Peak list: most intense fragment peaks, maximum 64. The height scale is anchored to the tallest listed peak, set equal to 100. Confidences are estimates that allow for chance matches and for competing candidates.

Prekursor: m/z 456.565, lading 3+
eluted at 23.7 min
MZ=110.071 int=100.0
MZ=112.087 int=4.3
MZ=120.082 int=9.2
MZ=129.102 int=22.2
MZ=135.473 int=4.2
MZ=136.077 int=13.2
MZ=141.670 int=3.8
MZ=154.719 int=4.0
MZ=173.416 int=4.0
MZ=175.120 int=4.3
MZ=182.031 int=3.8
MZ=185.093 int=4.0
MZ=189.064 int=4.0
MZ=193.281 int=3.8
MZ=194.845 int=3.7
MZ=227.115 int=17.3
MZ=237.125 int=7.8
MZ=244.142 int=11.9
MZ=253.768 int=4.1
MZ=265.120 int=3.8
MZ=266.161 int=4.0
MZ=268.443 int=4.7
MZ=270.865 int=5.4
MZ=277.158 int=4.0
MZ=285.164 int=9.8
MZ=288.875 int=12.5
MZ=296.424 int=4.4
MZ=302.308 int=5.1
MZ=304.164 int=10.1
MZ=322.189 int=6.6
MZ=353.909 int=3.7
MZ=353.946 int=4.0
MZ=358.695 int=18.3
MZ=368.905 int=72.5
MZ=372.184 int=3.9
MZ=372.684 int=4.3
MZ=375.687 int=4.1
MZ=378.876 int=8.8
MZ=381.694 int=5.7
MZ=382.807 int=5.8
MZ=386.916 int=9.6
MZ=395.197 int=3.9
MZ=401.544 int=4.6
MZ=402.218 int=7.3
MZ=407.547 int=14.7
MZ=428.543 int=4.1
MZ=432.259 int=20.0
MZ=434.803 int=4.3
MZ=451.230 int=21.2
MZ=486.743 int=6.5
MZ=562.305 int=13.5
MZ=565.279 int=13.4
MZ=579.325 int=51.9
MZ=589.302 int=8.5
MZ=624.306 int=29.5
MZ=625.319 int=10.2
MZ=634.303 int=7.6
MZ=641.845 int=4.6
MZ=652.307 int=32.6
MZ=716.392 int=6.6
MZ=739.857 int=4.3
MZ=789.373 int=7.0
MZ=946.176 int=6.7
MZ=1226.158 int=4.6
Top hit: SRYTGSHKERF, confident
Mods: none; Theoretical neutral mass: 1366.6742 Da; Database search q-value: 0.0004; Protein's organism: Homo sapiens; Observed mass: 1366.673 Da
Fragment ions:
- y2, 322.189
- y3, 451.230
- y4, 579.325
- y5, 716.392
- y5^2, 358.695
- y6^2, 402.218
- b2, 244.142
- b5, 565.279
- b6, 652.307
- b7, 789.373
- y4-NH3, 562.305
- b2-NH3, 227.115
- b6-H2O, 634.303
- YT-CO internal, 237.125
- YT internal, 265.120
- HK internal, 266.161
- imm H, 110.071
- imm R-NH3, 112.087
- imm F, 120.082
- imm Y, 136.077

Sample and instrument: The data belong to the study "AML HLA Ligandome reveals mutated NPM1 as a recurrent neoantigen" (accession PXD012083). The sample analysed here came from Homo sapiens. Conditions of this sample: material: peripheral blood mononuclear cells; clinical group: acute myeloid leukemia; extract: HLA-bound peptides (immunoprecipitation). Protease digestion: not performed. MS/MS fragmentation: HCD.